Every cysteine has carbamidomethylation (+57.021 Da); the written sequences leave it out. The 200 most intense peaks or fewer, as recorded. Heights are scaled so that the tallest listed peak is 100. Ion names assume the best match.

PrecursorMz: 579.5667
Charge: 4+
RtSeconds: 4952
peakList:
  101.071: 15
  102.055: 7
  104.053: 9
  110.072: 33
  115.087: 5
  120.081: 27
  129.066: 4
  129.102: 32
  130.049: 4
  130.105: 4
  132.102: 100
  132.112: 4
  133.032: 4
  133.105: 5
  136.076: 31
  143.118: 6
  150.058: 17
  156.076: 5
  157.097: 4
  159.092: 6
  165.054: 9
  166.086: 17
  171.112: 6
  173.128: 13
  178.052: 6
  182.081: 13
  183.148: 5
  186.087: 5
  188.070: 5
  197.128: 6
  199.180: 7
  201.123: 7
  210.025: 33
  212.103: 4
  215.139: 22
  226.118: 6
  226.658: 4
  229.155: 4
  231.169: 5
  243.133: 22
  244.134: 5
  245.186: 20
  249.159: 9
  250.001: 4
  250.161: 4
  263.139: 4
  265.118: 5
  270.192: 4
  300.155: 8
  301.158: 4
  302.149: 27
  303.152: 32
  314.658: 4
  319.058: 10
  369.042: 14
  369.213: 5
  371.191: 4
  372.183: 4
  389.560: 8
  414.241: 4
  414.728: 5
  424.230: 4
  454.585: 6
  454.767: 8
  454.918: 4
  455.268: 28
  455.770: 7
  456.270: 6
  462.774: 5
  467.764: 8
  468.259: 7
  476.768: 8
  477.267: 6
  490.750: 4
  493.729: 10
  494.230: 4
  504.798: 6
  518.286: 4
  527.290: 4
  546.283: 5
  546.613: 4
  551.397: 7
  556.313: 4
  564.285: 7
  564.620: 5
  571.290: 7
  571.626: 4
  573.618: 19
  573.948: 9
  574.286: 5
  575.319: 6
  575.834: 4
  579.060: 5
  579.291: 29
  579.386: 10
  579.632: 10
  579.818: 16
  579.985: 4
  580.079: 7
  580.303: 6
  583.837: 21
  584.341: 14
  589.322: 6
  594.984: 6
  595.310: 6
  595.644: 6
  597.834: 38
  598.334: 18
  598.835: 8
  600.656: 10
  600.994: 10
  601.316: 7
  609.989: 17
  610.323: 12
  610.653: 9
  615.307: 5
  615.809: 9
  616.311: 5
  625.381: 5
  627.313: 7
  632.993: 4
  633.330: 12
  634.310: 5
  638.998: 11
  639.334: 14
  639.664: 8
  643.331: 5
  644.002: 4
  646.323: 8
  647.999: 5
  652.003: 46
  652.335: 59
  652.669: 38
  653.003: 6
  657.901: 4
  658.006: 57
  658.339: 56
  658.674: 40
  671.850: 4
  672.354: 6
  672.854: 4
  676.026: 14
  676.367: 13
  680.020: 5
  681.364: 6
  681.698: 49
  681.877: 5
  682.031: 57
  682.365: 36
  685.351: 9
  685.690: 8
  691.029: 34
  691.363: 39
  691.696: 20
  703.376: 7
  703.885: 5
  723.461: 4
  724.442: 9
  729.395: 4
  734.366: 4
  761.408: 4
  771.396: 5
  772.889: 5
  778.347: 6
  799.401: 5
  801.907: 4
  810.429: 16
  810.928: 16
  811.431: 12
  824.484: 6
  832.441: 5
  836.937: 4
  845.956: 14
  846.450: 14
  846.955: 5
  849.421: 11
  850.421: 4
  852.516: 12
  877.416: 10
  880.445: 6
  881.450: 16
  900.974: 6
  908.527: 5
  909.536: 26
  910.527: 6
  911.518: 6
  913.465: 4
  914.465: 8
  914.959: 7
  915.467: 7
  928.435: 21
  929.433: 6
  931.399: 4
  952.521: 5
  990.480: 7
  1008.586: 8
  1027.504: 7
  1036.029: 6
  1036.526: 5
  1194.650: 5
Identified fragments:
- y1 +L, 132.102
- y2 +L, 245.186
- b2 +LE, 243.133
- b3 +Q, 371.191
- b8, 911.518
- b9 +P, 1008.586
- b9(2+), 504.798
- b10 +W, 1194.650
- b10(2+), 597.834
- b12(2+) +PN, 703.376
- b14(2+) +VD, 810.429
- b15(2+) +A, 845.956
- b16(2+) +H, 914.465
- b16(3+), 609.989
- b17(3+) +S, 638.998
- b18(3+) +G, 658.006
- b19(2+) +V, 1036.029
- b19(3+), 691.029
- b10-NH3(2+), 589.322
- b14-NH3(2+), 801.907
- b15-H2O(2+), 836.937
- a2, 215.139
- precursor-NH3(4+), 575.319
- imm(Q), 101.071
- imm(E), 102.055
- imm(H), 110.072
- imm(W), 159.092
- y1 13C, 133.105
- b10(2+) 13C, 598.334
- b10(2+) 13C2, 598.835
- b16(3+) 13C, 610.323
- b16(3+) 13C2, 610.653
- b17(3+) 13C, 639.334
- b17(3+) 13C2, 639.664
- b18(3+) 13C, 658.339
- b18(3+) 13C2, 658.674
- b19(3+) 13C, 691.363
- b19(3+) 13C2, 691.696
- b14(2+) 13C, 810.928
- b14(2+) 13C2, 811.431
- b15(2+) 13C, 846.450
- b15(2+) 13C2, 846.955
- b16(2+) 13C, 914.959
- b16(2+) 13C2, 915.467
- b19(2+) 13C, 1036.526
Rank 1: LEQGK(me3)AKNPWPNVDAHSGVLL (0.45); LEQGKAK(me3)NPWPNVDAHSGVLL (0.40)
Protein: Citrate synthase, mitochondrial (CS, O75390)
Protein positions: 389-409
Neutral mass: 2314.238 Da

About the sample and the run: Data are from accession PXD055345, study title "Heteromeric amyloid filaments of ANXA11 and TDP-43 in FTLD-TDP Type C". Taxonomy: Homo sapiens. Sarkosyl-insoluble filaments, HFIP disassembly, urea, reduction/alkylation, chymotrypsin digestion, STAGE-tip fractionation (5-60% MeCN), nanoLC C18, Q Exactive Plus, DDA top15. Digested with chymotrypsin. Spectra were acquired by HCD fragmentation; the instrument was Q Exactive Plus.